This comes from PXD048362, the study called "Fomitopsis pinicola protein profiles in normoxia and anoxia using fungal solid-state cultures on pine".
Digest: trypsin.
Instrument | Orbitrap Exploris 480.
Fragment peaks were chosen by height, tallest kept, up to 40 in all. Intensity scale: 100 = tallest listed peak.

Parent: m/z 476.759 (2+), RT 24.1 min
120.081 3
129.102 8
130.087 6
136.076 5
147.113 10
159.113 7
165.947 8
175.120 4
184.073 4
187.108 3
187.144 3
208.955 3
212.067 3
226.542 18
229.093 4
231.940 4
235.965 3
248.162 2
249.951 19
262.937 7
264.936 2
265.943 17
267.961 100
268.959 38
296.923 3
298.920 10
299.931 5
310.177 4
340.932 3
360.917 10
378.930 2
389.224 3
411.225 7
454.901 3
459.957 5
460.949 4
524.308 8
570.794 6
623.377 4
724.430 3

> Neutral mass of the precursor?
Evaluating 2 × (m/z − 1.00728) gives 951.503 Da.

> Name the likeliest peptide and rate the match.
{"NNTVLTYK": "99%"}

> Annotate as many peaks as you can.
{"147.11": "y1", "310.18": "y2", "411.23": "y3", "524.31": "y4", "623.38": "y5", "724.43": "y6", "229.09": "b2", "129.10": "y1-H2O", "130.09": "y1-NH3", "212.07": "b2-NH3", "136.08": "imm(Y)"}

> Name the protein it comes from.
PROCN-domain-containing protein (DAEQUDRAFT_769279, A0A165LWR8, Daedalea quercina), residues 1045 to 1052; number of other genes with the same peptide: 1.

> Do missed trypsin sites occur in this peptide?
None were missed.